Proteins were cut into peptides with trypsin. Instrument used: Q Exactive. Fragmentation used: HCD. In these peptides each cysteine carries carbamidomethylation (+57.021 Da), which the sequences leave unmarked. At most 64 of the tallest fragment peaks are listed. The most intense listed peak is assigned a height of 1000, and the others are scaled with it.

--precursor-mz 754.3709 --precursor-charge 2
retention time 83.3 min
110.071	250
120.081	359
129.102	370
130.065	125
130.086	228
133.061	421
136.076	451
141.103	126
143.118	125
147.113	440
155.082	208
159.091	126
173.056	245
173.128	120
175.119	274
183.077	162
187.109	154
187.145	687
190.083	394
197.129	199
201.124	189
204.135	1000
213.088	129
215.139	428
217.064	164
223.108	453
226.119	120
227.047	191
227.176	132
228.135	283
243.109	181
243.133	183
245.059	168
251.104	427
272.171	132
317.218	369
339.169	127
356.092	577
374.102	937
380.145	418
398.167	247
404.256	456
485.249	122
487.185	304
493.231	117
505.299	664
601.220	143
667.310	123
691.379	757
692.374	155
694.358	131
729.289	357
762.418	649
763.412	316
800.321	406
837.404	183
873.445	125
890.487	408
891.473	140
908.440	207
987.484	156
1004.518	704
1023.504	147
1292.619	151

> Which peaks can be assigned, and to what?
147.113 -> y1 +K | 204.135 -> y2 +G | 317.218 -> y3 +L | 404.256 -> y4 +S | 505.299 -> y5 +T | 691.379 -> y6 +W | 762.418 -> y7 +A | 1004.518 -> y9 +NQ | 129.102 -> y1-H2O | 130.086 -> y1-NH3 | 187.109 -> y2-NH3 | 873.445 -> y8-NH3 | 987.484 -> y9-NH3 | 729.289 -> b6-NH3 | 800.321 -> b7-NH3 | 159.091 -> immonium W

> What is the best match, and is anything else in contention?
CTELNQAWTSLGK
Certainty: confident, 99%

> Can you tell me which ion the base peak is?
The ion y2 gives the peak at m/z 204.135; it corresponds to the last 2 residues (GK), charge 1+.

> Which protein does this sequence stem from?
Spectrin alpha chain, non-erythrocytic 1 (Sptan1, P16546), residues 1314 to 1326.